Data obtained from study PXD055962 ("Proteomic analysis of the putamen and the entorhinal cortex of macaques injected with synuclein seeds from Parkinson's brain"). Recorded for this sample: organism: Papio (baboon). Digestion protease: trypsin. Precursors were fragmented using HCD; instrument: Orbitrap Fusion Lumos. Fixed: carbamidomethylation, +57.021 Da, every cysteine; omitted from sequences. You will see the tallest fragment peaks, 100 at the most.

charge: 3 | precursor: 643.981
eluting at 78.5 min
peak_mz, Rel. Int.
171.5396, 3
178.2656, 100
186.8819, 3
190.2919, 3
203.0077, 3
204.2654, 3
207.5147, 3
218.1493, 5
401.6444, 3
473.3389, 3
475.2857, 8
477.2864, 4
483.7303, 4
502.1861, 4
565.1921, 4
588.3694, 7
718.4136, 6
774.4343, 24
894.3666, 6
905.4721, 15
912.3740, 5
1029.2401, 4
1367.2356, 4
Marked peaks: y2+ +AK (218.1493), y5+ +GSI (475.2857), y6+ +L (588.3694), y8+ +GE (774.4343), y9+ +M (905.4721), b8+ (912.3740), b8-H2O+ (894.3666)
Match: FSLSCSETLMGELGSIAK
Confidence: 90%
Lower-ranked matches: nothing close
PTMs: only the fixed ones
Formula: C82H136N20O29S2
Monoisotopic mass: 1928.9224 Da
Matched intensity: 32%
From protein: Guanine deaminase (GDA, A0A8I5MZX5)
Protein positions: 307-324
Neutral mass: 1928.921 Da